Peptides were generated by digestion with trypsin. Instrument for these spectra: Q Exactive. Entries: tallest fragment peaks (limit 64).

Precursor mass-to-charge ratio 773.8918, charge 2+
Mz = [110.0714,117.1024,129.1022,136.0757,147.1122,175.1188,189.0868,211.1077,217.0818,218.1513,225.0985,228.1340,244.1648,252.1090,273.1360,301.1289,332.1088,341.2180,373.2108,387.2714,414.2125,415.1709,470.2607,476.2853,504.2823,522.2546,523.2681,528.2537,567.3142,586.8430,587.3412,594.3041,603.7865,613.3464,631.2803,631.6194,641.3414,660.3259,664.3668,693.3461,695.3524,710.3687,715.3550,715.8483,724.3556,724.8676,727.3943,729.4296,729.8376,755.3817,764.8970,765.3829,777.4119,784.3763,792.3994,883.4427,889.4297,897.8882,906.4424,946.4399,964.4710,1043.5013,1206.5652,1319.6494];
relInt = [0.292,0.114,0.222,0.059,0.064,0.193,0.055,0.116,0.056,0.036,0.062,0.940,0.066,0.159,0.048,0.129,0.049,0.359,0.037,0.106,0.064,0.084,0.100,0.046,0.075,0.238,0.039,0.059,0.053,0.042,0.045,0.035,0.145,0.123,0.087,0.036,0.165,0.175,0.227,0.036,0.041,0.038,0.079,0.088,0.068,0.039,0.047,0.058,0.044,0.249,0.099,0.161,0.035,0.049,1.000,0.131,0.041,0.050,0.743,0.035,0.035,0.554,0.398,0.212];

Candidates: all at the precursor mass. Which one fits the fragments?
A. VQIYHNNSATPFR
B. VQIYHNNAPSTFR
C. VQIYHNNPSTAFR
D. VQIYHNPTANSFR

Answer: D
The matched b and y ions number 15 for A, 15 for B, 15 for C and 17 for D.

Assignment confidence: 0.99
Annotated peaks: 110.0714 is imm. H, 136.0757 is imm. Y, 175.1188 is y1, 211.1077 is b2-NH3, 228.1340 is b2, 252.1090 is HN internal, 273.1360 is YH-CO internal, 301.1289 is YH internal, 341.2180 is b3, 414.2125 is IYH internal, 415.1709 is YHN internal, 476.2853 is a4, 504.2823 is b4, 522.2546 is y9++, 528.2537 is IYHN internal, 594.3041 is y5, 603.7865 is y10++, 613.3464 is a5, 641.3414 is b5, 660.3259 is y11++, 695.3524 is y6, 715.3550 is y12-H2O++, 715.8483 is y12-NH3++, 724.3556 is y12++, 755.3817 is b6, 765.3829 is parent-NH3++, 792.3994 is y7, 906.4424 is y8, 1043.5013 is y9, 1206.5652 is y10, 1319.6494 is y11